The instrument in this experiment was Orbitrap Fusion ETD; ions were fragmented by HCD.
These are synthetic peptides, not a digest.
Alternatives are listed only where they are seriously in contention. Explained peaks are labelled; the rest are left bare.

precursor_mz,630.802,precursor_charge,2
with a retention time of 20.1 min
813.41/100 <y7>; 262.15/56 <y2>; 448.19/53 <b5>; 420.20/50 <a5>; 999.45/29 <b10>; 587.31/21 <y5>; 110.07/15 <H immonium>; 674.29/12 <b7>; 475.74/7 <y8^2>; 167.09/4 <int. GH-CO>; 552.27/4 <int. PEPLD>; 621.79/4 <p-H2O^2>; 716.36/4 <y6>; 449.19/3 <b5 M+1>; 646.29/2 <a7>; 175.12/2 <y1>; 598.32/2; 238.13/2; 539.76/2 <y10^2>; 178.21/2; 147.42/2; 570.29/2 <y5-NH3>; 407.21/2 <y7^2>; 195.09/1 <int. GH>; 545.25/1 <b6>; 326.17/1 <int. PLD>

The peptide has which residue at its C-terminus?
The residue is arginine (R).

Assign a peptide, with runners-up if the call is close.
(-17.03)-QAAGHPEPLDSR
How sure: confident

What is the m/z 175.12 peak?
m/z 175.12 represents y1, namely the last residue (R), charge 1+.

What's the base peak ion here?
m/z 813.41 is y7: the last 7 residues (PEPLDSR), charge 1+.

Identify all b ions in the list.
b5, b6, b7 and b10.

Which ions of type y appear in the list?
y1, y2, y5, y6, y7, y8 and y10.